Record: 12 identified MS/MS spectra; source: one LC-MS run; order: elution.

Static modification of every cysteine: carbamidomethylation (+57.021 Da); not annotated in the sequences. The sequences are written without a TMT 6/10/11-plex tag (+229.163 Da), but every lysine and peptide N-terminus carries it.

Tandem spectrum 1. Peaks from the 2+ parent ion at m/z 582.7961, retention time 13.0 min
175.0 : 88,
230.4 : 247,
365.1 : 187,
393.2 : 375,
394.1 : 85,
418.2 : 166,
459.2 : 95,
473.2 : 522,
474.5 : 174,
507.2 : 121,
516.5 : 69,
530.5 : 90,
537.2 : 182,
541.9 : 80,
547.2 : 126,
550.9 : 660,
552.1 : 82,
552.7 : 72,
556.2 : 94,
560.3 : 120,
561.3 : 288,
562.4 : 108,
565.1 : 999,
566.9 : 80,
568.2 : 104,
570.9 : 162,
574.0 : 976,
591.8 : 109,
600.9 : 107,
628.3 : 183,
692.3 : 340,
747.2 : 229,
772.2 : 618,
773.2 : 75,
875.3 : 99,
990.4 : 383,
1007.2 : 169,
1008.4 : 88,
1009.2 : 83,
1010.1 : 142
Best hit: YPQEQDR (98%)
Chemical formula: C47[13C]4H78N13[15N]O17; Mass error: +0.2 ppm; From protein: Sugar transporter SWEET1 (SLC50A1, Q9BRV3)
Ion assignments:
m/z 175.0: y(1)
m/z 365.1: a(1)
m/z 393.2: b(1)
m/z 394.1: b(1) isotope
m/z 418.2: y(3)
m/z 547.2: y(4)
m/z 574.0: prec-H2O^2+
m/z 747.2: b(4)
m/z 772.2: y(6)
m/z 773.2: y(6) isotope
m/z 875.3: b(5)
m/z 990.4: b(6)

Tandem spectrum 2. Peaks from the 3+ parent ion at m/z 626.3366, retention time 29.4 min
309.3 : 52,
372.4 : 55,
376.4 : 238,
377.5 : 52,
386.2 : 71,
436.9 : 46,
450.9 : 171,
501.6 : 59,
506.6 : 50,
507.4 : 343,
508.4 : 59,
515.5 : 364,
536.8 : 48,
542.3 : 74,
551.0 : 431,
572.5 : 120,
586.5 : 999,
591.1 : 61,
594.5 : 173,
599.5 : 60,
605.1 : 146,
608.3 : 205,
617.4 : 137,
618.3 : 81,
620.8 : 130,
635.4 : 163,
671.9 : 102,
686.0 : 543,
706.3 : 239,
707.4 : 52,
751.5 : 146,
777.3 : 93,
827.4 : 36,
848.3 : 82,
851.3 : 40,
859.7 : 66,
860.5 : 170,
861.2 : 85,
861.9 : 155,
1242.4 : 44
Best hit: RQQEEEAAAQMK (99%)
Chemical formula: C72[13C]8H135N21[15N]2O26S; Mass error: +0.1 ppm; From protein: Regulator of nonsense transcripts 2 (UPF2, Q9HAU5)
Ion assignments:
m/z 376.4: y(1)
m/z 377.5: y(1) isotope
m/z 386.2: b(1)
m/z 450.9: b(5)^2+
m/z 507.4: y(2)
m/z 508.4: y(2) isotope
m/z 515.5: b(6)^2+
m/z 551.0: b(7)^2+
m/z 586.5: b(8)^2+
m/z 617.4: y(3)-H2O
m/z 620.8: prec-H2O^3+
m/z 635.4: y(3)
m/z 686.0: b(10)^2+
m/z 706.3: y(4)
m/z 707.4: y(4) isotope
m/z 751.5: b(11)^2+
m/z 777.3: y(5)
m/z 848.3: y(6)
m/z 1242.4: b(9)

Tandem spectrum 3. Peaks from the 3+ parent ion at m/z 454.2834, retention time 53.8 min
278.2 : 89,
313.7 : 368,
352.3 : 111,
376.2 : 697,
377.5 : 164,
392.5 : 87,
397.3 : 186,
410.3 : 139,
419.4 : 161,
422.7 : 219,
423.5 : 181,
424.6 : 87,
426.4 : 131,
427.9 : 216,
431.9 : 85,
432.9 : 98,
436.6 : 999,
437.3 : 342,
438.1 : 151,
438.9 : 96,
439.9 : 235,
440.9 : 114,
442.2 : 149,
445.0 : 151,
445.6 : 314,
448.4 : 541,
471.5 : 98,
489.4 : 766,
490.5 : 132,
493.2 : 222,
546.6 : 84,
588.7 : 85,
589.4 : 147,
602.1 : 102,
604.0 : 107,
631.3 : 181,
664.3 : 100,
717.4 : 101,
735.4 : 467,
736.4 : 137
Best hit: AYLSAHLK (99%)
Chemical formula: C58[13C]8H107N13[15N]2O15; Mass error: +0.3 ppm; From protein: Integrator complex subunit 2 (INTS2, Q9H0H0)
Ion assignments:
m/z 313.7: y(3)^2+
m/z 376.2: y(1)
m/z 436.6: b(6)^2+
m/z 448.4: prec-H2O^3+
m/z 489.4: y(2)
m/z 490.5: y(2) isotope
m/z 493.2: b(7)^2+
m/z 664.3: b(4)
m/z 735.4: b(5)
m/z 736.4: b(5) isotope

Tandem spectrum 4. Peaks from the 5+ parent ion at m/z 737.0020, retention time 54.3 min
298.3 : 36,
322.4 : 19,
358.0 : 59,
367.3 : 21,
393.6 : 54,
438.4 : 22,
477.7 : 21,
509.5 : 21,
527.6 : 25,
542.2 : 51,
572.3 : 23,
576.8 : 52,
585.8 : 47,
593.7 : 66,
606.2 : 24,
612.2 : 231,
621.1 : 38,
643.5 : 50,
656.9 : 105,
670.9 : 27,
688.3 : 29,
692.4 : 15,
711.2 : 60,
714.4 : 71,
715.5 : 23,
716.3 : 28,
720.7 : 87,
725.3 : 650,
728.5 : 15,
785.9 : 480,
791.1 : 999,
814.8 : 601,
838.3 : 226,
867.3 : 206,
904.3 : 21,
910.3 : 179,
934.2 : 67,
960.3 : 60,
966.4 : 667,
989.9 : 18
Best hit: AAEAAAAPAESAAPAAGEEPSKEEGEPKK (99%)
Chemical formula: C148[13C]16H266N36[15N]4O54; Mass error: +0.5 ppm; From protein: Brain acid soluble protein 1 (BASP1, P80723)
Ion assignments:
m/z 572.3: b(4)
m/z 643.5: b(5)
m/z 714.4: b(6)
m/z 715.5: b(6) isotope
m/z 785.9: b(7)
m/z 791.1: y(16)^3+
m/z 814.8: y(17)^3+
m/z 838.3: y(18)^3+
m/z 867.3: y(19)^3+
m/z 910.3: y(20)^3+
m/z 966.4: y(22)^3+

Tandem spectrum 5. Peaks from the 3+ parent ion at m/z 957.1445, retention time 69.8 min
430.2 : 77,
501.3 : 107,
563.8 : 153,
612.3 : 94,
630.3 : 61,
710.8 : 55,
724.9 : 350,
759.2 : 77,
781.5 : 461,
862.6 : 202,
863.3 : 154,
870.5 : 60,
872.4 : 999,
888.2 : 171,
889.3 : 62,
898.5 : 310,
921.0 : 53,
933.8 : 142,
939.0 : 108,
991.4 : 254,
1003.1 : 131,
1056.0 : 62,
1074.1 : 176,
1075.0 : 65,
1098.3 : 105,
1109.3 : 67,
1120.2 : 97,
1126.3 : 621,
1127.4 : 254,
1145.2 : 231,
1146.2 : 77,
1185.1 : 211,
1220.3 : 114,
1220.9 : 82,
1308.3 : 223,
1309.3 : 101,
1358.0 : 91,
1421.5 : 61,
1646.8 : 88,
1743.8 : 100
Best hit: IRGPEESQPPQLYAADEEEAPGTR (99%)
Chemical formula: C120[13C]4H194N33[15N]O44; Mass error: +0.8 ppm; From protein: Exosome complex component MTR3 (EXOSC6, Q5RKV6)
Ion assignments:
m/z 501.3: y(5)
m/z 563.8: b(8)^2+
m/z 612.3: b(9)^2+
m/z 710.8: y(13)^2+
m/z 724.9: b(11)^2+
m/z 759.2: y(7)
m/z 781.5: b(12)^2+
m/z 862.6: b(13)^2+
m/z 872.4: y(16)^2+
m/z 888.2: y(8)
m/z 898.5: b(14)^2+
m/z 933.8: b(15)^2+
m/z 991.4: b(16)^2+
m/z 1003.1: y(9)
m/z 1056.0: b(17)^2+
m/z 1074.1: y(10)
m/z 1075.0: y(10) isotope
m/z 1098.3: a(8)
m/z 1120.2: b(18)^2+
m/z 1126.3: b(8)
m/z 1127.4: b(8) isotope
m/z 1145.2: y(11)
m/z 1146.2: y(11) isotope
m/z 1185.1: b(19)^2+
m/z 1220.3: b(20)^2+
m/z 1308.3: y(12)
m/z 1309.3: y(12) isotope
m/z 1421.5: y(13)
m/z 1646.8: y(15)
m/z 1743.8: y(16)

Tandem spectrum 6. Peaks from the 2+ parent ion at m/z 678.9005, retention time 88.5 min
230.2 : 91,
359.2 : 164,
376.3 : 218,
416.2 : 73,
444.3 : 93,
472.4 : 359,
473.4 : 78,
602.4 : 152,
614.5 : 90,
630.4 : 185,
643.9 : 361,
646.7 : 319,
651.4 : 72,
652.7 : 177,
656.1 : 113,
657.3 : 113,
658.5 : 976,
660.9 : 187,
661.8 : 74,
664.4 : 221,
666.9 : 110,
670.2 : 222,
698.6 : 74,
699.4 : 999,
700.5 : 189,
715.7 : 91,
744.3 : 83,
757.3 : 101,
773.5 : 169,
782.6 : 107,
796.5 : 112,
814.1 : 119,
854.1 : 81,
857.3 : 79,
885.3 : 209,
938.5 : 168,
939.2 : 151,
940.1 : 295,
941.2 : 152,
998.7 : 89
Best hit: ELWPPEK (98%)
Chemical formula: C59[13C]8H103N11[15N]2O16; Mass error: +0.7 ppm; From protein: Protein PET100 homolog, mitochondrial (PET100, P0DJ07)
Ion assignments:
m/z 359.2: b(1)
m/z 376.3: y(1)
m/z 444.3: a(2)
m/z 472.4: b(2)
m/z 473.4: b(2) isotope
m/z 602.4: y(3)
m/z 630.4: a(3)
m/z 658.5: b(3)
m/z 670.2: prec-H2O^2+
m/z 699.4: y(4)
m/z 700.5: y(4) isotope
m/z 998.7: y(6)

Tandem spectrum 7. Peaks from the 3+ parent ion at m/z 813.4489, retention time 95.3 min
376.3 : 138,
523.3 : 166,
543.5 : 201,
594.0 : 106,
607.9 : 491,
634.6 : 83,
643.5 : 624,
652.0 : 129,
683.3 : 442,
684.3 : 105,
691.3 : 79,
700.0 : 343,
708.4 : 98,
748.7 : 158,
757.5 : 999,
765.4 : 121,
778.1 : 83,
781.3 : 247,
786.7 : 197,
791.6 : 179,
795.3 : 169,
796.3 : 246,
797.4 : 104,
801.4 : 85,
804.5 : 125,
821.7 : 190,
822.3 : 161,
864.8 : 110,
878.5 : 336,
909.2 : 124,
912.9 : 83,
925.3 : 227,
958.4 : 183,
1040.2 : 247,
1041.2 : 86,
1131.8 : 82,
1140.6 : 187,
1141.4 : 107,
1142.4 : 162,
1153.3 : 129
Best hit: KAQQGNEALDEICFK (99%)
Chemical formula: C98[13C]12H179N24[15N]3O32S; Mass error: +0.2 ppm; From protein: Integrator complex subunit 8 (INTS8, Q75QN2)
Ion assignments:
m/z 376.3: y(1)
m/z 523.3: y(2)
m/z 543.5: b(6)^2+
m/z 607.9: b(7)^2+
m/z 643.5: b(8)^2+
m/z 683.3: y(3)
m/z 684.3: y(3) isotope
m/z 700.0: b(9)^2+
m/z 757.5: b(10)^2+
m/z 796.3: y(4)
m/z 797.4: y(4) isotope
m/z 822.3: b(11)^2+
m/z 878.5: b(12)^2+
m/z 925.3: y(5)
m/z 958.4: b(13)^2+
m/z 1040.2: y(6)
m/z 1041.2: y(6) isotope
m/z 1153.3: y(7)

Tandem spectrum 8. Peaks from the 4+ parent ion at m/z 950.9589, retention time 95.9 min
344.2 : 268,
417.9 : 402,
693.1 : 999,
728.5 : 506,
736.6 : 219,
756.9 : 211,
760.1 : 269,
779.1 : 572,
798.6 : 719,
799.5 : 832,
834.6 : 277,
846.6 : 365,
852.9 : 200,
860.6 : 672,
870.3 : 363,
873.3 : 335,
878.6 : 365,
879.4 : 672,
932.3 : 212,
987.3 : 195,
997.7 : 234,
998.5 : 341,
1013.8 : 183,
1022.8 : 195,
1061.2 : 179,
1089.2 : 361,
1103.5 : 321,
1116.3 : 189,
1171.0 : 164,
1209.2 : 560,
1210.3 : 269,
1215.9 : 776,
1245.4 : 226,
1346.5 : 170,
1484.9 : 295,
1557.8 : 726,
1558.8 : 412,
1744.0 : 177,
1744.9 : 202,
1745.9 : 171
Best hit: YGYFLNEETNSCVTHCPDGSYQDTKK (90%)
Chemical formula: C157[13C]12H253N38[15N]3O54S2; Mass error: -0.0 ppm; From protein: Proprotein convertase subtilisin/kexin type 5 (PCSK5, Q92824)
Ion assignments:
m/z 417.9: y(3)^2+
m/z 693.1: y(8)^2+
m/z 760.1: b(4)
m/z 834.6: y(3)
m/z 852.9: y(18)^3+
m/z 873.3: b(5)
m/z 987.3: b(6)
m/z 997.7: y(13)^2+
m/z 1013.8: b(15)-H2O^2+
m/z 1022.8: b(15)^2+
m/z 1116.3: b(7)
m/z 1171.0: y(16)^2+
m/z 1209.2: b(18)^2+
m/z 1245.4: b(8)
m/z 1346.5: b(9)

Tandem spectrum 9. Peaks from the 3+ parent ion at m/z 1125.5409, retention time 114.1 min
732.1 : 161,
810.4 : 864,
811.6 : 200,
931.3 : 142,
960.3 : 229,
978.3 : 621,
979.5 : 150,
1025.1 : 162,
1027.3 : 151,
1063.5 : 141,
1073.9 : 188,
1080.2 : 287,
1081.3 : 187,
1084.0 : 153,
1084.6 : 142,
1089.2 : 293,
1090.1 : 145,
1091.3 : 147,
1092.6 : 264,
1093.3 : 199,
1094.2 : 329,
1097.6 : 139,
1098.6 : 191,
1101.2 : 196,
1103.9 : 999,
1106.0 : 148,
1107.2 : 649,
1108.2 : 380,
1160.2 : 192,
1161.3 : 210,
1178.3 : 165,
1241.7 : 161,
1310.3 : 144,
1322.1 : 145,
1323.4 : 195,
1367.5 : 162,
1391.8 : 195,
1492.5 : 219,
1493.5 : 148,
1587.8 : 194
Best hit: SAMSTATVTVNVEDQDEGPECNPPIQTVR (90%)
Chemical formula: C136[13C]4H229N38[15N]O53S2; Mass error: +1.2 ppm; From protein: Desmocollin-2 (DSC2, Q02487)
Ion assignments:
m/z 810.4: y(7)
m/z 960.3: b(8)-H2O
m/z 978.3: b(8)
m/z 979.5: b(8) isotope
m/z 1084.6: y(9)
m/z 1310.3: y(11)
m/z 1367.5: y(12)
m/z 1391.8: b(12)

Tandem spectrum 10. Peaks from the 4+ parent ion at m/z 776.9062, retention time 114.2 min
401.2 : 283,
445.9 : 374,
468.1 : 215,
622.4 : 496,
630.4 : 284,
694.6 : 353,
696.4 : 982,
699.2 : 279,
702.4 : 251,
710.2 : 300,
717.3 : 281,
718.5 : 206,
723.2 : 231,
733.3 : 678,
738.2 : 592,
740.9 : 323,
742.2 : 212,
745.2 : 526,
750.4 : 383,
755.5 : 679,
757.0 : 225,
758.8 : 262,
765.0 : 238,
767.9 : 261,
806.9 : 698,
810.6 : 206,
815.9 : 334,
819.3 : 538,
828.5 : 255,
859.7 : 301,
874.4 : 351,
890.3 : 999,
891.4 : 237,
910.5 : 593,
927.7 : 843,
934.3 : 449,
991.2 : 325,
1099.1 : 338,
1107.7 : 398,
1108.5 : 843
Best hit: AGFQSVAPSGGAGASGGAGAAAALGPGGTPGPPVR (90%)
Chemical formula: C131[13C]4H215N40[15N]O43; Mass error: -1.4 ppm; From protein: SWI/SNF-related matrix-associated actin-dependent regulator of chromatin subfamily D member 1 (SMARCD1, Q96GM5)
Ion assignments:
m/z 468.1: y(4)
m/z 622.4: y(6)
m/z 630.4: b(12)^2+
m/z 702.4: b(5)-H2O
m/z 723.2: y(7)
m/z 758.8: y(18)^2+
m/z 815.9: y(20)^2+
m/z 819.3: b(6)
m/z 859.7: y(21)^2+
m/z 890.3: b(7)
m/z 891.4: b(7) isotope
m/z 934.3: y(10)
m/z 991.2: y(11)
m/z 1108.5: y(28)^2+

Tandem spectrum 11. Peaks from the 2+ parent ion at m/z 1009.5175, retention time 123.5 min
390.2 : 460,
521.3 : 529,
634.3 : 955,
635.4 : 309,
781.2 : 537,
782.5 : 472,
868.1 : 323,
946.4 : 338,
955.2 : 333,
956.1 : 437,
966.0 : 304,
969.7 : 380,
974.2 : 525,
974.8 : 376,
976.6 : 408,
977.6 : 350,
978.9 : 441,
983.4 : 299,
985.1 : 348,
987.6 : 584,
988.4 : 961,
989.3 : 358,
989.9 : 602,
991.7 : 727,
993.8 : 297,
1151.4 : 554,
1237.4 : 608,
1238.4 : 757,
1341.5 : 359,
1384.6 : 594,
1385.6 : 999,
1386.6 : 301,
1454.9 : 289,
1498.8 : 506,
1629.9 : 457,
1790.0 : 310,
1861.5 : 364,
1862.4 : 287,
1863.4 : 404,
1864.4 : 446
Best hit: CMLFSSGTVQLTTTSR (90%)
Chemical formula: C82[13C]4H145N22[15N]O28S2; Mass error: +1.4 ppm; From protein: PHD finger protein 6 (PHF6, Q8IWS0)
Ion assignments:
m/z 390.2: b(1)
m/z 521.3: b(2)
m/z 634.3: b(3)
m/z 635.4: b(3) isotope
m/z 781.2: b(4)
m/z 868.1: b(5)
m/z 955.2: b(6)
m/z 1237.4: y(12)
m/z 1384.6: y(13)

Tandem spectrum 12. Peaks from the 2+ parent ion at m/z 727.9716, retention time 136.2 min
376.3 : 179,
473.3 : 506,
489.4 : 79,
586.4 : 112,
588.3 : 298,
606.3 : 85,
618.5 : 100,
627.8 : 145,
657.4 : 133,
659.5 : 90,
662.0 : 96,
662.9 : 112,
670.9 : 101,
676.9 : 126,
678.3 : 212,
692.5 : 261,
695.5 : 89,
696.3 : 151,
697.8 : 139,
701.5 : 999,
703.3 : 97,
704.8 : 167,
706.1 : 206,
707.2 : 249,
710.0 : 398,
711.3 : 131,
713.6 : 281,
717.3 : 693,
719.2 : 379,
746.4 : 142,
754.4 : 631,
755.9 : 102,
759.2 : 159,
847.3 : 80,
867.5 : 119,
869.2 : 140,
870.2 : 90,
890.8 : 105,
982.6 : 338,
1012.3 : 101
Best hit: TGSLLPALPK (99%)
Chemical formula: C62[13C]8H121N13[15N]2O17; Mass error: +0.9 ppm; From protein: Low-density lipoprotein receptor-related protein 2 (LRP2, P98164)
Ion assignments:
m/z 376.3: y(1)
m/z 473.3: y(2)
m/z 586.4: y(3)
m/z 588.3: b(4)
m/z 657.4: y(4)
m/z 701.5: b(5)
m/z 719.2: prec-H2O^2+
m/z 754.4: y(5)
m/z 867.5: y(6)
m/z 982.6: b(8)

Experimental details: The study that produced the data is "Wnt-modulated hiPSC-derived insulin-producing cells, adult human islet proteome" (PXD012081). Taxon: Homo sapiens. Peptides were generated by digestion with trypsin. Data were collected with CID fragmentation on Orbitrap Fusion. Fragment tolerance: 0.5 m/z.